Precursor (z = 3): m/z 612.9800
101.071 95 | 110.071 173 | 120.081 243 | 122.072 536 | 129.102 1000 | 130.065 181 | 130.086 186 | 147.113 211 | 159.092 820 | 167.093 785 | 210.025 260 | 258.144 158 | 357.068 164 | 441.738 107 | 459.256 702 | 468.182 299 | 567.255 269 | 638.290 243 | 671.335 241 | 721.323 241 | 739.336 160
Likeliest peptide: (+57.02)-HSDAVATWLKPDPSQK
Confidence in the match: 25%
Close rivals: H(+57.02)SDAVATWLKPDPSQK, 10%
These differ only in where the modification sits.
Neutral mass: 1835.918 Da
Assigned peaks (first sequence): 101.071 = imm. Q; 110.071 = imm. H; 129.102 = y1-H2O; 130.086 = y1-NH3; 147.113 = y1; 159.092 = imm. W; 167.093 = a1; 258.144 = y2-NH3; 459.256 = y4; 468.182 = b4; 567.255 = b5; 638.290 = b6; 671.335 = y6; 721.323 = b7-H2O; 739.336 = b7

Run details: The sample material stems from Rattus norvegicus. Scent marks, urine or clitoral gland extracts diluted in 25 mM ammonium bicarbonate, in-solution trypsin digestion; nanoLC C18 (50 cm) 3-40% acetonitrile gradient, Q Exactive or Q Exactive HF, DDA top-10 HCD, label-free quantification. Conditions of this sample: method: nanoLC-MS/MS, data-dependent acquisition, label-free. Proteolysis was carried out with trypsin.